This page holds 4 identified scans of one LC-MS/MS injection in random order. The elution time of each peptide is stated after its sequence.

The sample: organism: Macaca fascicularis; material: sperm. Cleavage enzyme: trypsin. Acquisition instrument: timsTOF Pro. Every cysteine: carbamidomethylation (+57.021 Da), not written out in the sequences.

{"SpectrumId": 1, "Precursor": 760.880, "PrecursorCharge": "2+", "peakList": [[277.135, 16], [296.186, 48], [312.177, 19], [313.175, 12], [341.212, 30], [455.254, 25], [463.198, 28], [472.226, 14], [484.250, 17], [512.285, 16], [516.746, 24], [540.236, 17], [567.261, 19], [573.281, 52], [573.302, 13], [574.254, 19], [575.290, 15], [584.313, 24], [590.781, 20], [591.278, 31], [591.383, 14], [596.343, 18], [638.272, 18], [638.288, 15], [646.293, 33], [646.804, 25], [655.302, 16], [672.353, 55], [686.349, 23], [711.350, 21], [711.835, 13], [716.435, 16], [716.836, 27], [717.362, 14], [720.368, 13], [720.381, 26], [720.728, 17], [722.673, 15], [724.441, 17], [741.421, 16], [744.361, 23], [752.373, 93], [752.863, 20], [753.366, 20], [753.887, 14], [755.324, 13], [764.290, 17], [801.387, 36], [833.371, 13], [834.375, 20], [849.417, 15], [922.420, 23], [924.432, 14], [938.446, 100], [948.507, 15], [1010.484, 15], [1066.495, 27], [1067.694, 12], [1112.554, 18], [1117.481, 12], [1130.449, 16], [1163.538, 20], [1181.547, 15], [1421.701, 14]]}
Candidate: VLQNGAHEVFNHR
How sure: very high, 99%
Alternatives: n/a
Assigned peaks:
312.177 y2
341.212 b3
455.254 b4
512.285 b5
573.281 y4
590.781 y10(2+)
646.293 y11-NH3(2+)
672.353 y5
711.350 y12(2+)
720.381 b7
752.373 precursor-NH3(2+)
801.387 y6
849.417 b8
938.446 y7
948.507 b9
1066.495 y9
1163.538 y10-NH3
1421.701 y12
Eluted at 14.8 min

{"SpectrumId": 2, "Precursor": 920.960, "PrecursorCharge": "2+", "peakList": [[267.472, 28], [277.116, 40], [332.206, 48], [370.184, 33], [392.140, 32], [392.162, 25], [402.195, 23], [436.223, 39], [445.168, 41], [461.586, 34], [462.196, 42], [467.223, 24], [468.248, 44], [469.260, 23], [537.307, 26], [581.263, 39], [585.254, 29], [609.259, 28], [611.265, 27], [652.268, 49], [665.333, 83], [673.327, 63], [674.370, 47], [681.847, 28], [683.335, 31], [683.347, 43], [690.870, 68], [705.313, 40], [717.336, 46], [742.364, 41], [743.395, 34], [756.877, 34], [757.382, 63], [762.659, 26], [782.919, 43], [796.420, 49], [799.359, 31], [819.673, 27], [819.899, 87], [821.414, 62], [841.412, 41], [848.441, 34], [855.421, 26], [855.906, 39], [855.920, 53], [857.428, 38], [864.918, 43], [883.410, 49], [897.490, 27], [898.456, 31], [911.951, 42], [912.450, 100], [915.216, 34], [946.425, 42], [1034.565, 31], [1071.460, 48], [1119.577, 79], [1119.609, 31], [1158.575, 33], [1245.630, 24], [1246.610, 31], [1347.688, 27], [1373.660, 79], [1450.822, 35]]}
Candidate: FENAFLSHVISQHQAL
How sure: very high, 99%
Alternatives: n/a
Assigned peaks:
277.116 b2
445.168 b4-NH3
462.196 b4
468.248 y4
581.263 a5
609.259 b5
665.333 y6-H2O
681.847 y12-NH3(2+)
683.347 y6
705.313 b6-NH3
782.919 y14(2+)
796.420 y7
819.899 b14(2+)
855.421 b15(2+)
855.920 b15(2+) iso1
911.951 precursor-H2O(2+)
912.450 precursor-NH3(2+)
946.425 b8
1119.577 y10
1158.575 b10
1245.630 b11
1373.660 b12
Eluted at 53.0 min

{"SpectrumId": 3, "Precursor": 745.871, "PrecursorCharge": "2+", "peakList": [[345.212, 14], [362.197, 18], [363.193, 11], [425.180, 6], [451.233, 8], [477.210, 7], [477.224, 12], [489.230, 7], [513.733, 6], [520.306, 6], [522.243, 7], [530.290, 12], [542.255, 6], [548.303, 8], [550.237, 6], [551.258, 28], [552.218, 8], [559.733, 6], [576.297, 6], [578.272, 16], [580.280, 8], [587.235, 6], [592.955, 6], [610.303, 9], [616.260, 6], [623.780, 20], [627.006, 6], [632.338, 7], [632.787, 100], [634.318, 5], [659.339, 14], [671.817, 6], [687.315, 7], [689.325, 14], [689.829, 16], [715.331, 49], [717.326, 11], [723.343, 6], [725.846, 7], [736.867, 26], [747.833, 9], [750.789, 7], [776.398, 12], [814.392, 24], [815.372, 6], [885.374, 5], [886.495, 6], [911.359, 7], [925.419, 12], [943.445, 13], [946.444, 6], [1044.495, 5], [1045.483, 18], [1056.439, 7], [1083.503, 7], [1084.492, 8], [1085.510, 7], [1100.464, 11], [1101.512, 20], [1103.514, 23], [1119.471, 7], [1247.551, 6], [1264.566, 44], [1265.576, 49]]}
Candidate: LLYGTEVHTDTNK
How sure: very high, 99%
Alternatives: n/a
Assigned peaks:
362.197 y3
477.224 y4
513.733 y9-H2O(2+)
520.306 a5
530.290 b5-H2O
542.255 y10-H2O(2+)
548.303 b5
551.258 y10(2+)
578.272 y5
623.780 y11-H2O(2+)
632.787 y11(2+)
659.339 b6-H2O
689.325 y12(2+)
689.829 y12(2+) iso1
715.331 y6
736.867 precursor-H2O(2+)
776.398 b7
814.392 y7
925.419 y8-H2O
943.445 y8
1044.495 y9
1083.503 y10-H2O
1084.492 y10-NH3
1101.512 y10
1247.551 y11-NH3
1264.566 y11
1265.576 y11 iso1
Eluted at 12.9 min

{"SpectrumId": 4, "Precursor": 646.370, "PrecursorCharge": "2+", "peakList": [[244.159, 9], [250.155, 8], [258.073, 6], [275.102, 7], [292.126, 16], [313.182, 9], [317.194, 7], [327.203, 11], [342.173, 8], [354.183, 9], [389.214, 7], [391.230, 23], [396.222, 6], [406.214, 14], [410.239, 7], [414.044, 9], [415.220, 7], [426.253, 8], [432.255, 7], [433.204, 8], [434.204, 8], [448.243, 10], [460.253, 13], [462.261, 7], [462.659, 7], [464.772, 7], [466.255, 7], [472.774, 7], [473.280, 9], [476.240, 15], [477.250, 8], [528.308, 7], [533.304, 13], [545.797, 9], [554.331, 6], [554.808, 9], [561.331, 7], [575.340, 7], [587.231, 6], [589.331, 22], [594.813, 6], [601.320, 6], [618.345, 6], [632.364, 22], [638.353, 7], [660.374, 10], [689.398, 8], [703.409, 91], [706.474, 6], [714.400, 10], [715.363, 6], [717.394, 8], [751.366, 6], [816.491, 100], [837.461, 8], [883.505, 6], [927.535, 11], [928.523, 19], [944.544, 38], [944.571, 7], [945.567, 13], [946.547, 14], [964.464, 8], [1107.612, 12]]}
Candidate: ALYQLAVAAFPK
How sure: very high, 99%
Alternatives: n/a
Assigned peaks:
292.126 internal YQ
313.182 internal QLA
389.214 internal VAAF
391.230 y3
472.774 y9(2+)
533.304 y5
545.797 y10-NH3(2+)
589.331 b5
703.409 y7
816.491 y8
883.505 b9-H2O
944.544 y9
1107.612 y10
Eluted at 57.3 min